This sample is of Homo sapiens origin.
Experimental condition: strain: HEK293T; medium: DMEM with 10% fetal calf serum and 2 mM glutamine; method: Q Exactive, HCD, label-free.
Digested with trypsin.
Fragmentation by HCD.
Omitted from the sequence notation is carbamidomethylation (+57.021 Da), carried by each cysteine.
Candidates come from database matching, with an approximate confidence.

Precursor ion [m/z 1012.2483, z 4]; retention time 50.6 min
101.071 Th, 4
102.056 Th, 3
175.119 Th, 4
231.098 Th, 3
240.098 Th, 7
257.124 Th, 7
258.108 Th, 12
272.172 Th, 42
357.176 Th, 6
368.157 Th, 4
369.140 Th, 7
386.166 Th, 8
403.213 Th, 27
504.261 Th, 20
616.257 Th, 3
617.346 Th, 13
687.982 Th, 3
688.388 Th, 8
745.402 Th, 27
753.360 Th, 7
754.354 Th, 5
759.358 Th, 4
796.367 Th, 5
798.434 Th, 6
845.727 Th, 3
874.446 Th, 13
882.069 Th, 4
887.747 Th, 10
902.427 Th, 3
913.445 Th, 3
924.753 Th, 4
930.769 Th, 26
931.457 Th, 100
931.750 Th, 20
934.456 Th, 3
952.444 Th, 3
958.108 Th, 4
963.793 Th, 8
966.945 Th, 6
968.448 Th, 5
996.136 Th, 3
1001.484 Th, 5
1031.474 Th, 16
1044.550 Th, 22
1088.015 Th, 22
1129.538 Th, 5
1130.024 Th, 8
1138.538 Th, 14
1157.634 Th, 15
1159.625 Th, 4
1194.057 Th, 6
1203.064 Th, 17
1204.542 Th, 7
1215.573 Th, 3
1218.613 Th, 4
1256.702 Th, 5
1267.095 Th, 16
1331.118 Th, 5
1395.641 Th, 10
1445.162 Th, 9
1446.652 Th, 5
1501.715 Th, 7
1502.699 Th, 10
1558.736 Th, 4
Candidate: TGELPRQPTTHPEETEEELTEQQEVLLGEGALTMPR [99%]
Modified residues: none
Calculated monoisotopic mass: 4044.9586 Da
Matched intensity: 83%
Species: Homo sapiens
Observed mass: 4044.964 Da
Ion assignments:
m/z 175.119: y(1)
m/z 272.172: y(2)
m/z 403.213: y(3)
m/z 504.261: y(4)
m/z 617.346: y(5)
m/z 688.388: y(6)
m/z 745.402: y(7)
m/z 874.446: y(8)
m/z 931.457: y(9)
m/z 1044.550: y(10)
m/z 1157.634: y(11)
m/z 1256.702: y(12)
m/z 1218.613: b(11)
m/z 902.427: b(16)(2+)
m/z 966.945: b(17)(2+)
m/z 1031.474: b(18)(2+)
m/z 687.982: b(18)(3+)
m/z 1088.015: b(19)(2+)
m/z 1138.538: b(20)(2+)
m/z 759.358: b(20)(3+)
m/z 1203.064: b(21)(2+)
m/z 1267.095: b(22)(2+)
m/z 1331.118: b(23)(2+)
m/z 887.747: b(23)(3+)
m/z 1395.641: b(24)(2+)
m/z 930.769: b(24)(3+)
m/z 1445.162: b(25)(2+)
m/z 963.793: b(25)(3+)
m/z 1501.715: b(26)(2+)
m/z 1001.484: b(26)(3+)
m/z 1129.538: b(20)-H2O(2+)
m/z 1130.024: b(20)-NH3(2+)
m/z 1194.057: b(21)-H2O(2+)
m/z 231.098: int(ET)
m/z 240.098: int(EQ-H2O)
m/z 257.124: int(QQ)
m/z 258.108: int(EQ)
m/z 357.176: int(QEV)
m/z 368.157: int(EQQ-H2O)
m/z 386.166: int(EQQ)
m/z 101.071: Imm-Q
m/z 102.056: Imm-E